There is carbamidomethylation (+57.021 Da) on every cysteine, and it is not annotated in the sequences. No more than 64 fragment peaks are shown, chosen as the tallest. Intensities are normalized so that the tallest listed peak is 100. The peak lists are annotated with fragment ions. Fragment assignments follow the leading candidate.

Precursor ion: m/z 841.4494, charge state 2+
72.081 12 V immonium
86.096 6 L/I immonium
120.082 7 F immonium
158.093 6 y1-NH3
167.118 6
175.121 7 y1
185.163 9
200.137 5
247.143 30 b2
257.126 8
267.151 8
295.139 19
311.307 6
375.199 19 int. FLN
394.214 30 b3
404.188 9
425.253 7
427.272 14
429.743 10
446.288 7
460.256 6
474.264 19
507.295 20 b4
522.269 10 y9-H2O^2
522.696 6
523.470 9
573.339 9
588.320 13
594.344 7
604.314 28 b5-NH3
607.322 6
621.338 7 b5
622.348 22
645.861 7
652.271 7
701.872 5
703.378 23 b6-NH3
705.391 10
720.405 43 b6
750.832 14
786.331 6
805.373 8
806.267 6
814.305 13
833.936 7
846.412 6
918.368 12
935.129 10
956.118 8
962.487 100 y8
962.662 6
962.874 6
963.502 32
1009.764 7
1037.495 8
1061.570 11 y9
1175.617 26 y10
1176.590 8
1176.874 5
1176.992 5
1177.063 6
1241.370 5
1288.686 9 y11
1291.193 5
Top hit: VFFLNVPFDSVLER 0.90
Mods: none
Elemental formula: C81H120N18O21
Error: -2.0 ppm
Intensity explained: 49%
Bonds covered: 6 of 13
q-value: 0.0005
Order not shown by the fragments: V1-F2, P7-E13

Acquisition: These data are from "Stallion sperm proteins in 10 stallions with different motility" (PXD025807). The sample was prepared from Equus caballus. The sample: material: spermatozoa; method: reversed-phase UHPLC, positive ESI, Q-TOF, auto MS/MS, label-free. The proteins had been digested by trypsin. The data were collected using CID fragmentation.